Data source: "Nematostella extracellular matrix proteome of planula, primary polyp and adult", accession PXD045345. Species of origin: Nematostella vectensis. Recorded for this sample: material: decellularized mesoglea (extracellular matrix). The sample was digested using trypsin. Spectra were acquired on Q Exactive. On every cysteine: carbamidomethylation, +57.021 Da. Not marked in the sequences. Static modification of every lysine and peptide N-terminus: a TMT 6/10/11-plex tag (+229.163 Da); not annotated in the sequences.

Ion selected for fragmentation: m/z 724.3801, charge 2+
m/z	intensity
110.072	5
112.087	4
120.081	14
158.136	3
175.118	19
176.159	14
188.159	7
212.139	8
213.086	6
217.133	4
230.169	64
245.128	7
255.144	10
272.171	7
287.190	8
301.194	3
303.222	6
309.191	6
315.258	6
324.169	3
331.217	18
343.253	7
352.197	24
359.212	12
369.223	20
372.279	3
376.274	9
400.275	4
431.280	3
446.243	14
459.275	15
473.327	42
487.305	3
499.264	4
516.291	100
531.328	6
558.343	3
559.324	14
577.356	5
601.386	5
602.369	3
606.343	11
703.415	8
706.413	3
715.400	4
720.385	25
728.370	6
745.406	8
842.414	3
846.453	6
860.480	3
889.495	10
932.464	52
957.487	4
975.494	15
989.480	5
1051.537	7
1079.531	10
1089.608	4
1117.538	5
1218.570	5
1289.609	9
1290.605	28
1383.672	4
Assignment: TQFNPDFPPR
Reliability: secure
Modifications: only the fixed ones | Molecular formula: C64[13C]4H99N16[15N]O18 | Mass error: -0.1 ppm | Explained intensity: 60% | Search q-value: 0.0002 | Taxon: Nematostella vectensis | Residues the ladder does not order: P5-D6
Ions assigned:
110.072	5	?
112.087	4	imm. R-NH3
120.081	14	imm. F
158.136	3	?
175.118	19	y1
176.159	14	?
188.159	7	?
212.139	8	?
213.086	6	int(PD)
217.133	4	int(FP-CO)
230.169	64	whole tag
245.128	7	int(FP)
255.144	10	y2-NH3
272.171	7	y2
287.190	8	?
301.194	3	?
303.222	6	a1
309.191	6	?
315.258	6	?
324.169	3	?
331.217	18	b1
343.253	7	?
352.197	24	y3-NH3
359.212	12	?
369.223	20	y3
372.279	3	?
376.274	9	?
400.275	4	?
431.280	3	a2
446.243	14	?
459.275	15	b2
473.327	42	?
487.305	3	?
499.264	4	y4-NH3
516.291	100	y4
531.328	6	?
558.343	3	?
559.324	14	?
577.356	5	?
601.386	5	?
602.369	3	?
606.343	11	b3
703.415	8	?
706.413	3	?
715.400	4	?
720.385	25	b4
728.370	6	y6
745.406	8	?
842.414	3	y7
846.453	6	?
860.480	3	?
889.495	10	?
932.464	52	b6
957.487	4	?
975.494	15	?
989.480	5	y8
1051.537	7	a7
1079.531	10	b7
1089.608	4	?
1117.538	5	y9
1218.570	5	?
1289.609	9	?
1290.605	28	?
1383.672	4	?